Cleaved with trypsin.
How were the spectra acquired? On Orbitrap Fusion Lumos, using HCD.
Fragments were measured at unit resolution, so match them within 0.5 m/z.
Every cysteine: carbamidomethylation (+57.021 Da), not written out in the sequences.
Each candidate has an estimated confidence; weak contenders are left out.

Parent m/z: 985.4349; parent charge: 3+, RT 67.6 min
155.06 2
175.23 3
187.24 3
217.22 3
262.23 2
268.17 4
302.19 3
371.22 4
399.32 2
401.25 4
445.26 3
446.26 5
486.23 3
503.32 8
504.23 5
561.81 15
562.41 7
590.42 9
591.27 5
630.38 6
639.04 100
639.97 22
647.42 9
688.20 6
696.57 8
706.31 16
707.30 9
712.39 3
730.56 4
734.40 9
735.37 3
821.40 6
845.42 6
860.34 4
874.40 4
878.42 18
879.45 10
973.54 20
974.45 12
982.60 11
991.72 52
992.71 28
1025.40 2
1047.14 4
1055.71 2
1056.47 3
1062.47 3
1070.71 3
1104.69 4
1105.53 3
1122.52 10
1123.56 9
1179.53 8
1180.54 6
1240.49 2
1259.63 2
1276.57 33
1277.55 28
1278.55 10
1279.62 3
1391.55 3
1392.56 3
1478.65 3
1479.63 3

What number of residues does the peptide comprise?
30 residues in total.

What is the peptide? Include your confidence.
VSVDSELDQPSTSMSDPGPFGSSGSGPSSR
Certainty: near certain
Not ruled out: n/a

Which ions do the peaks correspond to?
- y2, 262.23
- y4, 446.26
- y5, 503.32
- y6, 590.42
- y7, 647.42
- y8, 734.40
- y9, 821.40
- y10, 878.42
- y11, 1025.40
- y12, 1122.52
- y12++, 561.81
- y13, 1179.53
- y14, 1276.57
- y14++, 639.04
- y15, 1391.55
- y15++, 696.57
- y16, 1478.65
- y21++, 991.72
- y22++, 1055.71
- b2, 187.24
- b4, 401.25
- b8, 845.42
- b9, 973.54
- y5-NH3, 486.23
- y10-H2O, 860.34
- y14-NH3, 1259.63
- y21-H2O++, 982.60
- b3-H2O, 268.17
- b7-H2O, 712.39
- y8 isotope, 735.37
- y10 isotope, 879.45
- b9 isotope, 974.45
- y12 isotope, 1123.56
- y13 isotope, 1180.54
- y15 isotope, 1392.56

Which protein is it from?
Rab11 family-interacting protein 5 (Rab11fip5, Q6ZQ33), residues 736 to 765.

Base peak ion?
Peak at m/z 639.04, assigned y14++: the last 14 residues (PGPFGSSGSGPSSR), charge 2+.

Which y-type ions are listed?
y2, y4, y5, y6, y7, y8, y9, y10, y11, y12, y13, y14, y15, y16, y21 and y22.